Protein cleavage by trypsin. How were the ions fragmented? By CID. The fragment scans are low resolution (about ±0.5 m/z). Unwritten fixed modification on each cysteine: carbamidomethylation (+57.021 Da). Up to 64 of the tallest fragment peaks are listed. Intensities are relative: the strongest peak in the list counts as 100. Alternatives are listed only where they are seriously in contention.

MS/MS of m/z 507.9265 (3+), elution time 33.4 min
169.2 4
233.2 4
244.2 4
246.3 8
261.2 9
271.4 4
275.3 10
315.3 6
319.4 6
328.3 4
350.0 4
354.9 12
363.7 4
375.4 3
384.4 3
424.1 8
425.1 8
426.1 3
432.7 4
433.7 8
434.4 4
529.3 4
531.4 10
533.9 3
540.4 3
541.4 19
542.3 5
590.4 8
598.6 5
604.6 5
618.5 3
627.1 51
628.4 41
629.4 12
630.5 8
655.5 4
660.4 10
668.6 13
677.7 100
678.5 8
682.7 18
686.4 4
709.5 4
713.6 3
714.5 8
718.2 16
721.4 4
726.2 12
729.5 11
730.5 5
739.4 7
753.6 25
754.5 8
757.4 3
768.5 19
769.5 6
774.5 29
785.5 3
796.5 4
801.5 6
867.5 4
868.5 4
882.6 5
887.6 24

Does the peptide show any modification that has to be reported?
No.

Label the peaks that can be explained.
- 244.2: y2
- 315.3: y3
- 541.4: y5
- 628.4: y6
- 796.5: y8
- 533.9: y10 2+
- 598.6: y11 2+
- 627.1: y12 2+
- 677.7: y13 2+
- 169.2: b2
- 363.7: b7 2+
- 604.6: b12 2+
- 354.9: b7-H2O 2+
- 726.2: y14 2+ or b7
- 542.3: y5 M+1
- 629.4: y6 M+1

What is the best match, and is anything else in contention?
1) APTGERNPASPEAPK (high)

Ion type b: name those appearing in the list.
b2, b7 and b12.

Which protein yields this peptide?
FecR protein domain-containing protein (B9G79_07185, A0A1Z3N7B9, Bdellovibrio bacteriovorus), residues 430 to 444.

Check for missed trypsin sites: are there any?
1, located after R6.

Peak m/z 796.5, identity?
The peak at m/z 796.5 is assigned to y8, which represents the last 8 residues (PASPEAPK), charge 1+.